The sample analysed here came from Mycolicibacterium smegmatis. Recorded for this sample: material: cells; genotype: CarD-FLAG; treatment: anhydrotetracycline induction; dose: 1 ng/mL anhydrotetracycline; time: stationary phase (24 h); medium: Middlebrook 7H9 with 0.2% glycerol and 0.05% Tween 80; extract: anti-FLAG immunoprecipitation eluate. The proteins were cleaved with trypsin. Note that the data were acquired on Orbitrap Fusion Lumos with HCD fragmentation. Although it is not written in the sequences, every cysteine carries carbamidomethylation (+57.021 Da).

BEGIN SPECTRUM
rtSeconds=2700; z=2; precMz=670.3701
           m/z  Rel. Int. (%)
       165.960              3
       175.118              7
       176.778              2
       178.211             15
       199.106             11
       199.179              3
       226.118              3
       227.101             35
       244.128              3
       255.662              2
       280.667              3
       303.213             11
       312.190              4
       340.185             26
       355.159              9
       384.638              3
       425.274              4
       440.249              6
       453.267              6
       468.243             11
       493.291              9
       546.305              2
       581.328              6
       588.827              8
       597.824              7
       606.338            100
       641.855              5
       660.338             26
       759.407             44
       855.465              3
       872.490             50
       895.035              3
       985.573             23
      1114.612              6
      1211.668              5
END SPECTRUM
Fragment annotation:
mz,ion
175.12,y1
303.21,y2
660.34,y5
759.41,y6
872.49,y7
985.57,y8
493.29,y8(2+)
1114.61,y9
1211.67,y10
606.34,y10(2+)
641.86,y11(2+)
226.12,b3
355.16,b4
468.24,b5
581.33,b6
855.47,y7-NH3
597.82,y10-NH3(2+)
440.25,a5
199.11,int. PE-CO
227.10,int. PE
340.19,int. PEI
453.27,int. PEII
Putative peptide: GAPEIIVNNEKR 99%
Modified residues: none | Chemical formula: C57H98N18O19 | Monoisotopic mass: 1338.7256 Da | Precursor error: +0.1 ppm | Share of listed intensity explained: 88% | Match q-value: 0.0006 | Protein: DNA-directed RNA polymerase subunit beta' (rpoC, A0QS66) | Order not shown by the fragments: N8-E10